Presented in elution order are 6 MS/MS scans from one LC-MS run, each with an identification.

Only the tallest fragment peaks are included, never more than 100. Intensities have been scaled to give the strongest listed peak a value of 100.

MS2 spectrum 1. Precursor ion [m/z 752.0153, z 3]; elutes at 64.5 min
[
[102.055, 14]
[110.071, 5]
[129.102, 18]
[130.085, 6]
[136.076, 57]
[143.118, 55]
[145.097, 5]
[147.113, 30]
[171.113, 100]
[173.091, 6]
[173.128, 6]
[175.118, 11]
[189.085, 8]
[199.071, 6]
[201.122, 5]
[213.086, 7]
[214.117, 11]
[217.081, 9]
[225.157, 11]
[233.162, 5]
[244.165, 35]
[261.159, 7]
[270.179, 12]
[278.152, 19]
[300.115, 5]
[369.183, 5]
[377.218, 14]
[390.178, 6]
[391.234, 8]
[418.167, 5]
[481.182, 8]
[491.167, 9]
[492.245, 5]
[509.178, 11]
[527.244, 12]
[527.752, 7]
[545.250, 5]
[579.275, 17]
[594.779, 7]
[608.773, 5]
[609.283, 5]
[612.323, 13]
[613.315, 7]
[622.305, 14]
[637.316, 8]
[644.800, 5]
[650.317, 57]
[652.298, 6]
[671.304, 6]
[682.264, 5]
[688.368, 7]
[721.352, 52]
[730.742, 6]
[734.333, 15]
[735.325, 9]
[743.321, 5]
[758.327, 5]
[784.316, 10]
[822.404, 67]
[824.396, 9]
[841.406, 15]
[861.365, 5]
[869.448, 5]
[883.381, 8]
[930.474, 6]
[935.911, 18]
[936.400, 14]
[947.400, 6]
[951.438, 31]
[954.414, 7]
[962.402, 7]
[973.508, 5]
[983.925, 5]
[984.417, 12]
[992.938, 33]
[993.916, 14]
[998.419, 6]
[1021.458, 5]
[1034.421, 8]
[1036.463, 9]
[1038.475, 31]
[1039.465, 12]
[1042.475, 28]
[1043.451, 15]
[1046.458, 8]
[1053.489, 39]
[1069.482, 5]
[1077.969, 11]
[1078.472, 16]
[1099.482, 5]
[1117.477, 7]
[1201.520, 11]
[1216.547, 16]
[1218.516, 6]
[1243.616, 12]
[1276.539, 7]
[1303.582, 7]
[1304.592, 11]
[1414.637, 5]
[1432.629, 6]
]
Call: VAVNGERDPDYSETAASDVMK (confident)
Chemical formula: C93H148N26O37S; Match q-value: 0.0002; Observed mass: 2253.024 Da
Interpreted peaks: 147.113 y1 +K, 278.152 y2 +M, 377.218 y3 +V, 492.245 y4 +D, 579.275 y5 +S, 650.317 y6 +A, 721.352 y7 +A, 822.404 y8 +T, 951.438 y9 +E, 1038.475 y10 +S, 1201.520 y11 +Y, 935.911 y17²⁺, 992.938 y18²⁺ +N, 1042.475 y19²⁺ +V, 1077.969 y20²⁺ +A, 171.113 b2 +VA, 270.179 b3 +V, 841.406 b8, 1053.489 b10 +PD, 527.244 b10²⁺, 1216.547 b11 +Y, 608.773 b11²⁺, 1303.582 b12 +S, 652.298 b12²⁺, 1432.629 b13 +E, 129.102 y1-H2O, 130.085 y1-NH3, 1021.458 y10-NH3, 983.925 y18-H2O²⁺, 984.417 y18-NH3²⁺, 1069.482 y20-NH3²⁺, 824.396 b8-NH3, 1036.463 b10-NH3, 1414.637 b13-H2O, 758.327 b14-H2O²⁺, 143.118 a2, 145.097 int. TA-CO, 173.091 int. TA, 189.085 int. SE-CO, 199.071 int. SE-H2O, 213.086 int. DP, 214.117 int. VN, 217.081 int. SE, 369.183 int. RDP, 102.055 imm E, 136.076 imm Y, 1078.472 y20²⁺ 13C, 1304.592 b12 13C

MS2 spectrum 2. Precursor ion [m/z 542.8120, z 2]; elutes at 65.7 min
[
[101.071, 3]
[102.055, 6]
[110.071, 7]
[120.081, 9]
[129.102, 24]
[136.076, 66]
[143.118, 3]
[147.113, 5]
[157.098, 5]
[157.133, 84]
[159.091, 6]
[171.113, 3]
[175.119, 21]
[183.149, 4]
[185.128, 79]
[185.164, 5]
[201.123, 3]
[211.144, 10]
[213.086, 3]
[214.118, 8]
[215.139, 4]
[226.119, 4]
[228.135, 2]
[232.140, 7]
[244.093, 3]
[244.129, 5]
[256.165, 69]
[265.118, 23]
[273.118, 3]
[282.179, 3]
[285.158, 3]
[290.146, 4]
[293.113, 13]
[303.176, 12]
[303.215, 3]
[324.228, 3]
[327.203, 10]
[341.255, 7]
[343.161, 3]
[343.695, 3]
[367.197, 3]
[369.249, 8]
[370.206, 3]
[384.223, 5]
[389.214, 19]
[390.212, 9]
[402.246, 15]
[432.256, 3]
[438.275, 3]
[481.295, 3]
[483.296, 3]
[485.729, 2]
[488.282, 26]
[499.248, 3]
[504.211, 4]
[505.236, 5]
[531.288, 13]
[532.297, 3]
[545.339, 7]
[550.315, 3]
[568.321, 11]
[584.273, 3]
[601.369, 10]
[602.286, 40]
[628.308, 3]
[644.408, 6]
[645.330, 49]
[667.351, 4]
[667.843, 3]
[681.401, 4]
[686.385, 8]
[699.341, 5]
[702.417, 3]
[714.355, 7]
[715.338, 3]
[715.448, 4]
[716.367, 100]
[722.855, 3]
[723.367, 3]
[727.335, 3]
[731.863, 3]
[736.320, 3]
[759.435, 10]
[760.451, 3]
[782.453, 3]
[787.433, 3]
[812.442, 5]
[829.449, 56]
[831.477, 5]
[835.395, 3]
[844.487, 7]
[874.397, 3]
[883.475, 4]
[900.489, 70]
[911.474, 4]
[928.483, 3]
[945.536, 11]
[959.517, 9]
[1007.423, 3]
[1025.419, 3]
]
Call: ALALANEVAGR (confident)
Chemical formula: C46H81N15O15; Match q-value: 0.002; Observed mass: 1083.609 Da
Interpreted peaks: 175.119 y1 +R, 232.140 y2 +G, 303.176 y3 +A, 402.246 y4 +V, 531.288 y5 +E, 645.330 y6 +N, 716.367 y7 +A, 829.449 y8 +L, 900.489 y9 +A, 185.128 b2 +AL, 256.165 b3 +A, 369.249 b4 +L, 628.308 y6-NH3, 699.341 y7-NH3, 157.133 a2, 341.255 a4, 143.118 int. VA-CO, 171.113 int. VA, 228.135 int. VAG, 244.093 int. NE, 343.161 int. NEV, 370.206 int. ALAN, 102.055 imm E
Apparently also in the isolation window: RIPNSITEAVLEKR (3+, m/z 542.65): 303.215 y2, 432.256 y3, 545.339 y4, 568.321 b5, 644.408 y5, 681.401 b6, 715.448 y6, 782.453 b7, 844.487 y7, 945.536 y8

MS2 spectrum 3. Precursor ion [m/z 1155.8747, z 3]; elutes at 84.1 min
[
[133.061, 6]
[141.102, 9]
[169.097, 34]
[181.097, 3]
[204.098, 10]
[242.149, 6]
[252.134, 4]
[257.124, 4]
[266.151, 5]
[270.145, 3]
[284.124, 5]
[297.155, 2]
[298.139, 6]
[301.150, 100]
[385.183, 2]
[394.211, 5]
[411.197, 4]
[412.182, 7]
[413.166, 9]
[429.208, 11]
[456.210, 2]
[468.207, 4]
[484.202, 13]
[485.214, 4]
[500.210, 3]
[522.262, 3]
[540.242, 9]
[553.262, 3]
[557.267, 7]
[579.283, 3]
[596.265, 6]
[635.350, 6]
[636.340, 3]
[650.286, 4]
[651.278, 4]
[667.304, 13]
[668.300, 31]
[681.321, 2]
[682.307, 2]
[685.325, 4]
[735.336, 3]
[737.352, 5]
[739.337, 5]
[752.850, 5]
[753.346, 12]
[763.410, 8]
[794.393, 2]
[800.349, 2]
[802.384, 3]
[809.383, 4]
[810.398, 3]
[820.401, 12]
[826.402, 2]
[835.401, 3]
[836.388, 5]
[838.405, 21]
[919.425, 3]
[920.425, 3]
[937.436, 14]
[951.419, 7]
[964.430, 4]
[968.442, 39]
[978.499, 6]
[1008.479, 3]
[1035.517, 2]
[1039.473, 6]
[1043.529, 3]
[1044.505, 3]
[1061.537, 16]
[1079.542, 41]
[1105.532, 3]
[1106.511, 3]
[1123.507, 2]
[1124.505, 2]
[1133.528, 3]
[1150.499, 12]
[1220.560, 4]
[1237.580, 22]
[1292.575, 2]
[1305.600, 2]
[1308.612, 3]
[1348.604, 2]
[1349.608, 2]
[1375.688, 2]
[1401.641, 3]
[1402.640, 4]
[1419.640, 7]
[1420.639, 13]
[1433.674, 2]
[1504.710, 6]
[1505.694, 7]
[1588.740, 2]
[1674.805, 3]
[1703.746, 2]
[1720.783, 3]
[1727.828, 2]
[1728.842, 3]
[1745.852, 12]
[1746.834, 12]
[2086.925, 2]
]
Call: LQPPAQGAGGTTPPTGDQAPAEDAPTAPADGAQQPAN (confident)
Chemical formula: C145H225N43O56; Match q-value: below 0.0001; Taxon: Rhizobium johnstonii; Observed mass: 3464.602 Da
Interpreted peaks: 133.061 y1 +N, 204.098 y2 +A, 301.150 y3 +P, 429.208 y4 +Q, 557.267 y5 +Q, 685.325 y7 +GA, 800.349 y8 +D, 968.442 y10 +PA, 1039.473 y11 +A, 1237.580 y13 +PT, 1308.612 y14 +A, 1720.783 y18, 242.149 b2 +LQ, 635.350 b6, 763.410 b8 +GA, 978.499 b11 +GGT, 1079.542 b12 +T, 1674.805 b18, 1745.852 b19 +A, 284.124 y3-NH3, 411.197 y4-H2O, 412.182 y4-NH3, 540.242 y5-NH3, 668.300 y7-NH3, 951.419 y10-NH3, 1123.507 y12-NH3, 1220.560 y13-NH3, 1703.746 y18-NH3, 1061.537 b12-H2O, 1727.828 b19-H2O, 141.102 int. PA-CO, 169.097 int. PA, 252.134 int. APT-H2O, 257.124 int. QQ, 266.151 int. PPA, 270.145 int. APT, 297.155 int. PAQ, 298.139 int. PAE, 385.183 int. GAQQ, 413.166 int. PAED, 468.207 int. PPTGD, 484.202 int. PAEDA, 553.262 int. PTAPAD, 596.265 int. PPTGDQ, 1124.505 y12-NH3 13C, 1728.842 b19-H2O 13C

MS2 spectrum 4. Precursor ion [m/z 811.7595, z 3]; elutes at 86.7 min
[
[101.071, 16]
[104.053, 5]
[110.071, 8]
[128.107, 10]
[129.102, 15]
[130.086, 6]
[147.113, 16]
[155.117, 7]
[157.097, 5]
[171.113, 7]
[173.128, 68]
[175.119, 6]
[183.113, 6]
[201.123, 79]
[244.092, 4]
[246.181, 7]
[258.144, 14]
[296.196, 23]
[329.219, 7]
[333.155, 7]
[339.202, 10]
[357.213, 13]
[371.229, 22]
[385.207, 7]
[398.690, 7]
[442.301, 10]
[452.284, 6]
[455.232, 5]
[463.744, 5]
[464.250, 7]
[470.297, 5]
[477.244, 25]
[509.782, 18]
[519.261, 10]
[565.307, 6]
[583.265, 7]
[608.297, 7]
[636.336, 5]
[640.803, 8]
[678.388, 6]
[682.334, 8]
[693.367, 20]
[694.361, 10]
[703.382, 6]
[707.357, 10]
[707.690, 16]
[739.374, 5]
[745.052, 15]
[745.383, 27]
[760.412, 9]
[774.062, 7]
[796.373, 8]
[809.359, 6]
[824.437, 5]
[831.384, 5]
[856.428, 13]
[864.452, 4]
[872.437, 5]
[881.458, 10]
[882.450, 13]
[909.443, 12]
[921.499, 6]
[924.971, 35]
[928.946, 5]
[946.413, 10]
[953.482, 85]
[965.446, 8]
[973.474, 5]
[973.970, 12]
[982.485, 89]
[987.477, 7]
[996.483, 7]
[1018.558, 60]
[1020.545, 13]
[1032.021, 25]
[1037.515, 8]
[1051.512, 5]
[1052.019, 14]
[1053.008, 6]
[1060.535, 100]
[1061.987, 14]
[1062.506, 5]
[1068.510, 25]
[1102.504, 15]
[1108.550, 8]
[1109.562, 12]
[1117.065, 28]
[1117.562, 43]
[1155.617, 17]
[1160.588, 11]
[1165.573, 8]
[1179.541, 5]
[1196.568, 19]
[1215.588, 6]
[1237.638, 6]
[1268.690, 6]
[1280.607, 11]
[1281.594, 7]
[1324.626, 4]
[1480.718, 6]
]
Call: LSIGVDSNQNHLHPGSVLTSMVK (confident)
Chemical formula: C104H173N31O34S; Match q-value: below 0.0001; Observed mass: 2432.257 Da
Interpreted peaks: 147.113 y1 +K, 246.181 y2 +V, 464.250 y4 +SM, 565.307 y5 +T, 678.388 y6 +L, 921.499 y9 +GSV, 1018.558 y10 +P, 509.782 y10²⁺, 1155.617 y11 +H, 1268.690 y12 +L, 703.382 y13²⁺ +H, 760.412 y14²⁺ +N, 824.437 y15²⁺ +Q, 881.458 y16²⁺ +N, 924.971 y17²⁺ +S, 982.485 y18²⁺ +D, 1032.021 y19²⁺ +V, 1060.535 y20²⁺ +G, 707.357 y20³⁺, 1117.065 y21²⁺ +I, 745.052 y21³⁺, 1160.588 y22²⁺ +S, 774.062 y22³⁺, 201.123 b2 +LS, 371.229 b4 +IG, 470.297 b5 +V, 1165.573 b11, 129.102 y1-H2O, 130.086 y1-NH3, 973.474 y18-H2O²⁺, 973.970 y18-NH3²⁺, 1051.512 y20-H2O²⁺, 1052.019 y20-NH3²⁺, 1108.550 y21-NH3²⁺, 183.113 b2-H2O, 296.196 b3-H2O, 452.284 b5-H2O, 173.128 a2, 442.301 a5, 157.097 int. GV, 171.113 int. IG, 258.144 int. SIG, 357.213 int. SIGV, 101.071 imm Q, 104.053 imm M, 110.071 imm H, 707.690 y20³⁺ 13C, 745.383 y21³⁺ 13C, 1117.562 y21²⁺ 13C
Apparently also in the isolation window: VTPSNHFVNLQQDPYGNYLAR (3+, m/z 811.74): 175.119 y1, 385.207 b4, 693.367 y6, 856.428 y7, 882.450 b8, 953.482 y8, 996.483 b9, 1068.510 y9, 1196.568 y10, 1237.638 b11, 1324.626 y11, 1480.718 b13

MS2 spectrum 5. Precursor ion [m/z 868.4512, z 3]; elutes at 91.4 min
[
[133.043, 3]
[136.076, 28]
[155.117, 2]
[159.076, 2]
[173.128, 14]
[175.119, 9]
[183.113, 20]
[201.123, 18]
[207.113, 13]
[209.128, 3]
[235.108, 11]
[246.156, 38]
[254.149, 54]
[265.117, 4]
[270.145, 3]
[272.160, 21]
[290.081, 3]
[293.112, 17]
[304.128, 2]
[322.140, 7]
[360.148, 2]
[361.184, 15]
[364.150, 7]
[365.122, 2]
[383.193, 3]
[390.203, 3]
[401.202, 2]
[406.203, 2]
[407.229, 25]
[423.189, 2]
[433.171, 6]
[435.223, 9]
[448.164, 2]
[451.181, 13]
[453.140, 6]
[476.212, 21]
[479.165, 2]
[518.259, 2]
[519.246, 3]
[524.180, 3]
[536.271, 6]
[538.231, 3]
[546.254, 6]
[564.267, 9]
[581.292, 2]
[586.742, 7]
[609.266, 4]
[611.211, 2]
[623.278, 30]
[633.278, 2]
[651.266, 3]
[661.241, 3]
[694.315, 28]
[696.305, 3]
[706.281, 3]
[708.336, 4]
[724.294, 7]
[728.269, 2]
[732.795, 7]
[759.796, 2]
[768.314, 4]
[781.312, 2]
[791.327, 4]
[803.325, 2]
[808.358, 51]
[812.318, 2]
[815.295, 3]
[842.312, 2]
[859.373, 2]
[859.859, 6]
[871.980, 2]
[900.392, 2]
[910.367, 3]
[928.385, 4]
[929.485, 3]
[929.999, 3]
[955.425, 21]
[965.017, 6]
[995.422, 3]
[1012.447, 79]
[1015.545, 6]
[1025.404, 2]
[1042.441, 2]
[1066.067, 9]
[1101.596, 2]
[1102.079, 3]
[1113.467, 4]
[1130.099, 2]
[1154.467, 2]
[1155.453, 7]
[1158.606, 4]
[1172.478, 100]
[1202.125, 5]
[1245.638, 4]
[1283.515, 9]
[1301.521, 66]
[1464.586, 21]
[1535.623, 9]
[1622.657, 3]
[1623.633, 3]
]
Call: ISSGGATTADAIRPVGGLSAIVAGSC[Carbamidomethyl]SK (probable)
Chemical formula: C108H187N33O39S; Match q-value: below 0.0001; Observed mass: 2602.332 Da
Interpreted peaks: 538.231 y5, 609.266 y6 +A, 708.336 y7 +V, 871.980 y18²⁺, 929.485 y19²⁺ +D, 965.017 y20²⁺ +A, 1015.545 y21²⁺ +T, 1066.067 y22²⁺ +T, 1101.596 y23²⁺ +A, 1130.099 y24²⁺ +G, 1158.606 y25²⁺ +G, 1202.125 y26²⁺ +S, 1245.638 y27²⁺ +S, 201.123 b2 +IS, 183.113 b2-H2O, 270.145 b3-H2O, 173.128 a2, 133.043 imm C(cam)
Apparently also in the isolation window: LSAYEC[Carbamidomethyl]GFNAFDDAR (2+, m/z 868.37): 175.119 y1, 246.156 y2, 272.160 b3, 361.184 y3, 435.223 b4, 476.212 y4, 564.267 b5, 623.278 y5, 694.315 y6, 724.294 b6, 808.358 y7, 928.385 b8, 955.425 y8, 1012.447 y9, 1113.467 b10, 1172.478 y10, 1301.521 y11, 1464.586 y12, 1535.623 y13, 1622.657 y14

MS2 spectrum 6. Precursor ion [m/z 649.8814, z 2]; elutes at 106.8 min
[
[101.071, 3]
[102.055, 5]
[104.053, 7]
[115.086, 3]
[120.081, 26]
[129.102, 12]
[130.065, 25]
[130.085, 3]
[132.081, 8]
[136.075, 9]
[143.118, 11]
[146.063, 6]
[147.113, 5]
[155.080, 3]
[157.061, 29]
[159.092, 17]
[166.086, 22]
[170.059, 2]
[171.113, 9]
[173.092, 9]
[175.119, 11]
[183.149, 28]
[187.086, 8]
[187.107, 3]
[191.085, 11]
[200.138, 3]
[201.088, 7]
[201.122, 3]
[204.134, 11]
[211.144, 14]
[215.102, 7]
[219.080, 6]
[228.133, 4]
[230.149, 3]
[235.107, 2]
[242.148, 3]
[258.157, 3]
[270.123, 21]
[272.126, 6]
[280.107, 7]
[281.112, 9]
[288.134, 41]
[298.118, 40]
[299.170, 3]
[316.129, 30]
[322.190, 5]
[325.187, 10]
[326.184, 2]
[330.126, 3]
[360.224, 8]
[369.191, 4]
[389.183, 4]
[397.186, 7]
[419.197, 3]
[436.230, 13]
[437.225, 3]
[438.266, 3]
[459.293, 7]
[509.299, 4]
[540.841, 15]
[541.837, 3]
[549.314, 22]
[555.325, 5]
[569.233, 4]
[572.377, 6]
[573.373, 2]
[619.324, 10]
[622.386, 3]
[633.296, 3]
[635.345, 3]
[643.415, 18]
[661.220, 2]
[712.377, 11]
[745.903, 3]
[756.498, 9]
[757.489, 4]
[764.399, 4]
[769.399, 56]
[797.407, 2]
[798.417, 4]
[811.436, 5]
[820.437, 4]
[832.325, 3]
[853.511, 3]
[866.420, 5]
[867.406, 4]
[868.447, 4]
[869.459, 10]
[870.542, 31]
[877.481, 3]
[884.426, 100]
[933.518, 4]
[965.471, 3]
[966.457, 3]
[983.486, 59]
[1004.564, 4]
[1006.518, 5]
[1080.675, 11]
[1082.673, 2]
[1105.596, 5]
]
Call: MSPINLAIVGVGK (confident)
Chemical formula: C58H103N15O16S; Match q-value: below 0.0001; Observed mass: 1297.748 Da
Interpreted peaks: 147.113 y1 +K, 204.134 y2 +G, 360.224 y4 +GV, 459.293 y5 +V, 572.377 y6 +I, 643.415 y7 +A, 756.498 y8 +L, 870.542 y9 +N, 1080.675 y11 +PI, 540.841 y11²⁺, 219.080 b2 +MS, 316.129 b3 +P, 129.102 y1-H2O, 130.085 y1-NH3, 187.107 y2-NH3, 853.511 y9-NH3, 191.085 a2, 288.134 a3, 299.170 int. NLA, 325.187 int. PIN, 104.053 imm M
Apparently also in the isolation window: EWVDGYLNFR (2+, m/z 649.81): 175.119 y1, 322.190 y2, 436.230 y3, 549.314 y4, 712.377 y5, 769.399 y6, 884.426 y7

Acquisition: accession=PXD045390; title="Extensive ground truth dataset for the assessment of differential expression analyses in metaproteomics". The peptides result from digestion with trypsin. Acquisition: HCD on Orbitrap Exploris 480.